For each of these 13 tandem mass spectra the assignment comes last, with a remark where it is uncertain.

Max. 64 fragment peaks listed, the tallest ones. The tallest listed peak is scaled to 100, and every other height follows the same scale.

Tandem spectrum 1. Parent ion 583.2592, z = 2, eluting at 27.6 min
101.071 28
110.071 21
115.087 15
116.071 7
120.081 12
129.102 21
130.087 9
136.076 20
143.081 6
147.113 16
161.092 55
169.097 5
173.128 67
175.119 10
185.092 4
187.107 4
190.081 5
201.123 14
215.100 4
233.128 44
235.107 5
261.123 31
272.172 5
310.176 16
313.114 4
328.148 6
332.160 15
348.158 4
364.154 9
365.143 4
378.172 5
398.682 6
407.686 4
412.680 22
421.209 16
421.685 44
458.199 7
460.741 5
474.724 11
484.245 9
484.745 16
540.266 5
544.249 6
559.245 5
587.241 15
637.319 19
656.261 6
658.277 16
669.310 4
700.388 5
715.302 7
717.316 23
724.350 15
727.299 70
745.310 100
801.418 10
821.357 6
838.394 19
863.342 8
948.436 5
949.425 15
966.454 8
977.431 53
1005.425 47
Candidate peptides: {"ADRDEASPYAA": 0.99}
Calculated mass: 1164.5047 Da
Annotation:
ion	m/z
imm Y	136.076
y2-H2O	143.081
y2	161.092
int(PYA)	332.160
int(SPY)	348.158
b7-H2O^2	364.154
b8-H2O^2	412.680
y4	421.209
b8^2	421.685
b4	458.199
a5	559.245
b5	587.241
b6	658.277
a7	717.316
b7-H2O	727.299
b7	745.310
a9	977.431
b9	1005.425

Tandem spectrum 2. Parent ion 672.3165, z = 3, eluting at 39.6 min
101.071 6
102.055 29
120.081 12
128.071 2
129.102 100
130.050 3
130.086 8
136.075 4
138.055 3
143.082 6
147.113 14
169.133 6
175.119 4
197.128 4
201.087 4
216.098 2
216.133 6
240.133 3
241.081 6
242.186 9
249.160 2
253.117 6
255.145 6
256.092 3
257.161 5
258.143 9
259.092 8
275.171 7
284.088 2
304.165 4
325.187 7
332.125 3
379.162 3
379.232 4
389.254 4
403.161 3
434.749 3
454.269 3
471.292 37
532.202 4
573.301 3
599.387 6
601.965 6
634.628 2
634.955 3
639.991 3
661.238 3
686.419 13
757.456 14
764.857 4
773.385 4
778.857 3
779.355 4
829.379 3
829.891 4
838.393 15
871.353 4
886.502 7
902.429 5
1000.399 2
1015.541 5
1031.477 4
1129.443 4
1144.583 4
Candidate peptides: {"IKFS(ph)DAEEEEASKPVQK": 0.95}
Calculated mass: 2013.9296 Da
Annotation:
ion	m/z
imm Q	101.071
imm E	102.055
imm F	120.081
y1-H2O	129.102
y1-NH3	130.086
y1	147.113
int(PV-CO)	169.133
int(PV)	197.128
int(AE)	201.087
int(SK)	216.133
int(EE-H2O)	241.081
b2	242.186
y2-H2O	257.161
y2-NH3	258.143
int(EE)	259.092
y2	275.171
int(PVQ)	325.187
y7^2	379.232
b3	389.254
y8-H2O^2	434.749
y4-NH3	454.269
y4	471.292
b5-H3PO4	573.301
y5	599.387
y6	686.419
y7	757.456
y14-H3PO4^2	764.857
b7-H3PO4	773.385
y15-H3PO4^2	838.393
b7	871.353
y8	886.502
b8-H3PO4	902.429
b8	1000.399
y9	1015.541
b9	1129.443
y10	1144.583

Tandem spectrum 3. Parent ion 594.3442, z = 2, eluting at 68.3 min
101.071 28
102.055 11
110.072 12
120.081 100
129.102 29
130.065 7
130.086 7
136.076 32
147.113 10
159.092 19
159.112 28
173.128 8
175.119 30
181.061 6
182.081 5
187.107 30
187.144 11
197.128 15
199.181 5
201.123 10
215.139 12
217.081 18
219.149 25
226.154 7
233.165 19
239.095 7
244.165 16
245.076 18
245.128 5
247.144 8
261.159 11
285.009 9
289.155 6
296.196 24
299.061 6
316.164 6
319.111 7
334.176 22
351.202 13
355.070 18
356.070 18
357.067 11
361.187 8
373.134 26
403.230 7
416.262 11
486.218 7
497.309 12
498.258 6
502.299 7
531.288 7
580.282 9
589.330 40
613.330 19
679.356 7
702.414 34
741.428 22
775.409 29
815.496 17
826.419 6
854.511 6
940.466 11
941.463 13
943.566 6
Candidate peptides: {"LTVVPFN(deam)QLR": 0.98}
Calculated mass: 1186.6710 Da
Annotation:
ion	m/z
imm Q	101.071
imm F	120.081
y1	175.119
a2	187.144
b2-H2O	197.128
b2	215.139
b3-H2O	296.196
y3	416.262
y4	531.288
y6	775.409

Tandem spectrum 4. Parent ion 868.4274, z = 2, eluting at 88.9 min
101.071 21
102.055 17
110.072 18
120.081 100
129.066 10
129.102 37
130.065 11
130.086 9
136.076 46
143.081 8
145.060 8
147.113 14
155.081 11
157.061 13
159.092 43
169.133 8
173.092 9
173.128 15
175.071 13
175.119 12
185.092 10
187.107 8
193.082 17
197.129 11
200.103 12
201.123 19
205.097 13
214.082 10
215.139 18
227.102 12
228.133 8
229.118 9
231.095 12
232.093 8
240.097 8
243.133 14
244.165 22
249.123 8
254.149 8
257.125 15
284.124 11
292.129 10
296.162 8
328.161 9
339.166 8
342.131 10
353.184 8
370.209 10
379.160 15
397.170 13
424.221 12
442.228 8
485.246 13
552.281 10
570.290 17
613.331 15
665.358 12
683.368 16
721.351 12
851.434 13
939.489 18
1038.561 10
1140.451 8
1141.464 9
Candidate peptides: {"ELAQQIQQVATEFGSS": 0.99}
Calculated mass: 1734.8424 Da
Annotation:
ion	m/z
imm Q	101.071
a1	102.055
imm F	120.081
y2-H2O	175.071
y2	193.082
a2	215.139
y3-H2O	232.093
b2	243.133
int(FGS)	292.129
b3-H2O	296.162
int(AQQ)	328.161
int(QQI)	370.209
y4-H2O	379.160
y4	397.170
b4-H2O	424.221
b4	442.228
b5-H2O	552.281
b5	570.290
b6-H2O	665.358
b6	683.368
b8	939.489
b9	1038.561

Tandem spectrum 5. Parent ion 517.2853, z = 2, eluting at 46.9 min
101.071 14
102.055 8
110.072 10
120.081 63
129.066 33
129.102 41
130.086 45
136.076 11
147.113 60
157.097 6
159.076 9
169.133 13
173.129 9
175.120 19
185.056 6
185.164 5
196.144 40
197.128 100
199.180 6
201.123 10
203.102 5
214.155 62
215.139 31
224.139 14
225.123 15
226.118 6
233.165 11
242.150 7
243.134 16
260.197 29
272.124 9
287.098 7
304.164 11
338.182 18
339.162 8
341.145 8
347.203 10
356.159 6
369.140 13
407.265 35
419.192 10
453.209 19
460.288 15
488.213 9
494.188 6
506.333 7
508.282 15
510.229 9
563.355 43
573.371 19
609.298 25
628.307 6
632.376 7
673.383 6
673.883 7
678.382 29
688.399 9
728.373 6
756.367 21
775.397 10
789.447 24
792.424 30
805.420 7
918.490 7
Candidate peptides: {"QINN(deam)GVFIK": 0.99}
Calculated mass: 1032.5604 Da
Annotation:
ion	m/z
a1	101.071
imm F	120.081
y1-H2O	129.102
y1-NH3	130.086
y1	147.113
int(GV)	157.097
a2	214.155
b2-H2O	224.139
b2-NH3	225.123
b2	242.150
y2	260.197
int(N(deam)GV)	272.124
int(NN(deam)G)	287.098
int(GVF)	304.164
b3-H2O	338.182
y3	407.265
int(N(deam)GVF)	419.192
b4-H2O	453.209
y4	506.333
precursor-H2O^2	508.282
b5-H2O	510.229
y5	563.355
b6-H2O	609.298
y6	678.382
b7-H2O	756.367
y7-NH3	775.397
y7	792.424

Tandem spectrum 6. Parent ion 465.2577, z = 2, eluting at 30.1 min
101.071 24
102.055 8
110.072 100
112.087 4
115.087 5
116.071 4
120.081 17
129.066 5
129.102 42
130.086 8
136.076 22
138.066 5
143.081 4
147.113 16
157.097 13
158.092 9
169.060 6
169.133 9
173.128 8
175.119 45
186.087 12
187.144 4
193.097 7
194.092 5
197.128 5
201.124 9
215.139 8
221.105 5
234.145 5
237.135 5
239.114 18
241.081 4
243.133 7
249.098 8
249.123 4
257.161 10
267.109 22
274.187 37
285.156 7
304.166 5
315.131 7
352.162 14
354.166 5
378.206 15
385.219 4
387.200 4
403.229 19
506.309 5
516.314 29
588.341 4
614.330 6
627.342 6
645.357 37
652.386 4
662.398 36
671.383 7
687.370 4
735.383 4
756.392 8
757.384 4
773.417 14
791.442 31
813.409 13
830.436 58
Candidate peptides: {"VGQEIEVR": 0.99}
Calculated mass: 928.4978 Da
Annotation:
ion	m/z
imm Q	101.071
imm E	102.055
imm R-NH3	112.087
a2	129.102
b2	157.097
y1-NH3	158.092
y1	175.119
int(GQ)	186.087
int(EI-CO)	215.139
int(EI)	243.133
a3	257.161
y2	274.187
b3	285.156
int(GQE)	315.131
y6-H2O^2	378.206
y3-H2O	385.219
y3	403.229
y4	516.314
y5-H2O	627.342
y5	645.357
y6-NH3	756.392
y6	773.417
y7-NH3	813.409
y7	830.436

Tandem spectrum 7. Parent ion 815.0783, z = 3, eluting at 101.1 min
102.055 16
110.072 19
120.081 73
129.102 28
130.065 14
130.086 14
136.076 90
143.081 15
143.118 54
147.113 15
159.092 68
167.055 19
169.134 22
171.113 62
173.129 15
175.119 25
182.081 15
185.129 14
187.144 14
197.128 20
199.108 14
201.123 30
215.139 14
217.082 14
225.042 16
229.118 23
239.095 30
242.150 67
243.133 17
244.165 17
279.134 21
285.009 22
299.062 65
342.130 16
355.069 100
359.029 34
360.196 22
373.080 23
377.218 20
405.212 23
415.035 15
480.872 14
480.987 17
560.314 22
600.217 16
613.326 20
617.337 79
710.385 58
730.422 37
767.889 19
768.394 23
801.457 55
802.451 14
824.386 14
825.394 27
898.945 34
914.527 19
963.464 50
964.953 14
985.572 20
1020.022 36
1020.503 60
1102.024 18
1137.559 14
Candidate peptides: {"GIAYIEFDDPESVALALGLSGQR and a sodium ion in place of a proton (+21.982 Da), position not fixed by the fragments": 0.90}
Annotation:
ion	m/z
imm E	102.055
imm F	120.081
imm Y	136.076
a2	143.118
b2	171.113
int(LS-CO)	173.129
y1	175.119
int(IA)	185.129
int(LS)	201.123
int(IE-CO)	215.139
b3	242.150
int(IE)	243.133
y3	360.196
a4	377.218
b4	405.212
y5	560.314
y6	617.337
y14^2	710.385
y7	730.422
y15^2	767.889
y15^2 isotope	768.394
y8	801.457
y16^2	825.394
y17^2	898.945
y9	914.527
y18^2	963.464
y10	985.572
y19^2	1020.022

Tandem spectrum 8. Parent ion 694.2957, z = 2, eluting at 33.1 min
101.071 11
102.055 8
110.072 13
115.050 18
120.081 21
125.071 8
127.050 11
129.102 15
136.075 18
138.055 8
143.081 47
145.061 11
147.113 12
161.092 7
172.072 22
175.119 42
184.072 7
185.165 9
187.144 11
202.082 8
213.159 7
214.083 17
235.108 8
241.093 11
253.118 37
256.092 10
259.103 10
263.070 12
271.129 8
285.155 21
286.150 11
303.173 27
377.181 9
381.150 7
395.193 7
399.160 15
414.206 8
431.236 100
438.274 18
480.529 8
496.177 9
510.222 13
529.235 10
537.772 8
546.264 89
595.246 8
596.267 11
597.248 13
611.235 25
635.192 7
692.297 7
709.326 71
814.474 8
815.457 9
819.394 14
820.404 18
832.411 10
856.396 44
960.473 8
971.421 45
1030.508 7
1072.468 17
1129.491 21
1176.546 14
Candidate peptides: {"GGGSGTDFYN(deam)QQR": 0.98}
Calculated mass: 1386.5800 Da
Annotation:
ion	m/z
imm Q	101.071
b2	115.050
imm F	120.081
int(GS-H2O)	127.050
imm Y	136.075
int(GS)	145.061
b3	172.072
y1	175.119
int(GGS-H2O)	184.072
int(GGS)	202.082
b4-H2O	241.093
b4	259.103
y2-NH3	286.150
b6-H2O	399.160
y3-NH3	414.206
y3	431.236
y4-NH3	529.235
y4	546.264
y5-NH3	692.297
y5	709.326
y6	856.396
y7	971.421
y8	1072.468
y9	1129.491

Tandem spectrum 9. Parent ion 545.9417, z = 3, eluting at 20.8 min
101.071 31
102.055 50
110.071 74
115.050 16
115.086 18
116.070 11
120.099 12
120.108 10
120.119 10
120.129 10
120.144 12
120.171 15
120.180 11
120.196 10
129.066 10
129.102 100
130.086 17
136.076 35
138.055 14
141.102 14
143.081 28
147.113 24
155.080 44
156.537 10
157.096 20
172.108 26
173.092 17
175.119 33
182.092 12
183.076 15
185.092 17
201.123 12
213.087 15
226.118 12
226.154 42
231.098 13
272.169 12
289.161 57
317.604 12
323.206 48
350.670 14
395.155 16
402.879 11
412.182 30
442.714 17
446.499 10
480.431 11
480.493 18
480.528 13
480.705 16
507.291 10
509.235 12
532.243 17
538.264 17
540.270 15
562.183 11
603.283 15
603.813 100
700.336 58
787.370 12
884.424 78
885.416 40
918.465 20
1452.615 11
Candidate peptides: {"QATEPPKPSPAQN(deam)NR": 0.95}
Calculated mass: 1634.8012 Da
Annotation:
ion	m/z
a1	101.071
imm E	102.055
a2	172.108
y1	175.119
b2-H2O	182.092
b2-NH3	183.076
y2	289.161
int(PPK)	323.206
y6^2	350.670
b4-H2O	412.182
y8^2	442.714
int(PPKPS)	507.291
b5-H2O	509.235
y4	532.243
precursor-NH3^3	540.270
y5	603.283
y11^2	603.813
y6	700.336
y7	787.370
y8	884.424
b9-H2O	918.465

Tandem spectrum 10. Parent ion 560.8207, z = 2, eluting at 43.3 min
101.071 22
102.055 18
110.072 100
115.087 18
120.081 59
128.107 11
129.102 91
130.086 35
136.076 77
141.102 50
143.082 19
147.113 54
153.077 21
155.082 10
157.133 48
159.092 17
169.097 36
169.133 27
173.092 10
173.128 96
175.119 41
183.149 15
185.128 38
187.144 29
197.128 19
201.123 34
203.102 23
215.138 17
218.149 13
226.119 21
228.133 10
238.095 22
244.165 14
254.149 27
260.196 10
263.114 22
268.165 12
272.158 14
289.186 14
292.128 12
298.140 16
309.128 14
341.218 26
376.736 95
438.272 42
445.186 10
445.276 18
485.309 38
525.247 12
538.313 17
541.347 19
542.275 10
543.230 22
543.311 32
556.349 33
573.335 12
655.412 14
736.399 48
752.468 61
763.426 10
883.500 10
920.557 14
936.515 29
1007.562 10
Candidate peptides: {"LASIYQGVAAK": 0.99}
Calculated mass: 1119.6288 Da
Annotation:
ion	m/z
imm Q	101.071
y1-H2O	129.102
y1-NH3	130.086
imm Y	136.076
y1	147.113
a2	157.133
b2	185.128
y2-NH3	201.123
y2	218.149
int(GVA)	228.133
a3	244.165
b3-H2O	254.149
b3	272.158
y3	289.186
y5	445.276
y6	573.335
y7	736.399
y9	936.515

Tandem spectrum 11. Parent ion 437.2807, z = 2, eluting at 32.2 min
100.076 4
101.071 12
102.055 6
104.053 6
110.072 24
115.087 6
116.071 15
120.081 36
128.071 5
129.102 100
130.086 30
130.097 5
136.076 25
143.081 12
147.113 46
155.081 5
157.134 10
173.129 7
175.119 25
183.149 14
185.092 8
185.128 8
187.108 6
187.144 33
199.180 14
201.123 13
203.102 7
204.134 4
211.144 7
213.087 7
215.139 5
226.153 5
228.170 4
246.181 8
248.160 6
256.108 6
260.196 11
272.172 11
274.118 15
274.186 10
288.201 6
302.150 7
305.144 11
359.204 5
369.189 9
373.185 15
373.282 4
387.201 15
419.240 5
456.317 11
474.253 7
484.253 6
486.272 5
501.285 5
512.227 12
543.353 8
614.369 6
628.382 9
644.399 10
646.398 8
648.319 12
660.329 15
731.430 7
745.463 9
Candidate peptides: {"KVW(ox)AIIK": 0.75}
Annotation:
ion	m/z
y1-H2O	129.102
y1-NH3	130.086
y1	147.113
b2-NH3	211.144
b2	228.170
y2	260.196
y3	373.282
b4-NH3	484.253
b4	501.285
b5	614.369
y5	646.398
y6	745.463

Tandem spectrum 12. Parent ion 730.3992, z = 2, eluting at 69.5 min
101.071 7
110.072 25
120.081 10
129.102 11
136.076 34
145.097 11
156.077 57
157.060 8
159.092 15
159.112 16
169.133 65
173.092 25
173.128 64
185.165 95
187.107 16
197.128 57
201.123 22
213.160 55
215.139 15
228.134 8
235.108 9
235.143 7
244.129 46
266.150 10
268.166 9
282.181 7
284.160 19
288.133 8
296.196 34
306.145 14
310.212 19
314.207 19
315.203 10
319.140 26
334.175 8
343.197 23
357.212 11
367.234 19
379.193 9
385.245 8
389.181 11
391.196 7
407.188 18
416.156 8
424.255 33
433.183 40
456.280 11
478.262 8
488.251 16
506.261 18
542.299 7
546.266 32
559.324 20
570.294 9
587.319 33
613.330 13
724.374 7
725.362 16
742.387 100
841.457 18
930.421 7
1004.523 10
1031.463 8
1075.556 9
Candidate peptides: {"VITAAYVPVINYH": 0.99}
Calculated mass: 1458.7871 Da
Annotation:
ion	m/z
imm H	110.072
imm Y	136.076
int(TA-CO)	145.097
y1	156.077
int(VP-CO)	169.133
int(TA)	173.092
a2	185.165
int(VP)	197.128
b2	213.160
int(IT)	215.139
int(IN)	228.134
int(AY)	235.108
int(TAA)	244.129
b3-H2O	296.196
int(AAY)	306.145
int(PVI)	310.212
b3	314.207
y2	319.140
int(AYV)	334.175
int(ITAA)	357.212
b4-H2O	367.234
b4	385.245
int(INY)	391.196
y3-NH3	416.156
int(PVIN)	424.255
y3	433.183
b5	456.280
y4	546.266
int(PVINY)	587.319
y6-NH3	725.362
y6	742.387
y7	841.457
y8	1004.523
y9	1075.556

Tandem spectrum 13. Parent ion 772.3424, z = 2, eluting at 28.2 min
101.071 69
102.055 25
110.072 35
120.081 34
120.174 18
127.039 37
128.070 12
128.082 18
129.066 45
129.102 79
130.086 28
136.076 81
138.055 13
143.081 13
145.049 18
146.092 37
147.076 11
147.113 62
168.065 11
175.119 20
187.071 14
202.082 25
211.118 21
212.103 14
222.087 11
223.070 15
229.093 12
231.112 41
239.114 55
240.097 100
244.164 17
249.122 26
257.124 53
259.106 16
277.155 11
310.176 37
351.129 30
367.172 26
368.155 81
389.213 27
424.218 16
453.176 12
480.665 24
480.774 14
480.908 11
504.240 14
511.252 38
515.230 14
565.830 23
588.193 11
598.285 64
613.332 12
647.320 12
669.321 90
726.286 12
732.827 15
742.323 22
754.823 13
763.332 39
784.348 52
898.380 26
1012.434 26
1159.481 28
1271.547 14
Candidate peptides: {"QQQFNNN(deam)ASSNYK": 0.98}
Calculated mass: 1542.6699 Da
Annotation:
ion	m/z
a1	101.071
imm F	120.081
y1-H2O	129.102
y1-NH3	130.086
imm Y	136.076
y1	147.113
int(N(deam)A)	187.071
int(SN)	202.082
int(NN)	229.093
b2-H2O	239.114
b2-NH3	240.097
b2	257.124
y2	310.176
b3-H2O	367.172
b3-NH3	368.155
y3	424.218
y4	511.252
b4-NH3	515.230
y5	598.285
y6	669.321
b6-H2O	742.323
precursor-H2O^2	763.332
y7	784.348
y8	898.380
y9	1012.434

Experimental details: The sample material stems from Drosophila melanogaster. Cleaved with trypsin. Fragmentation by HCD; spectra measured on Q Exactive.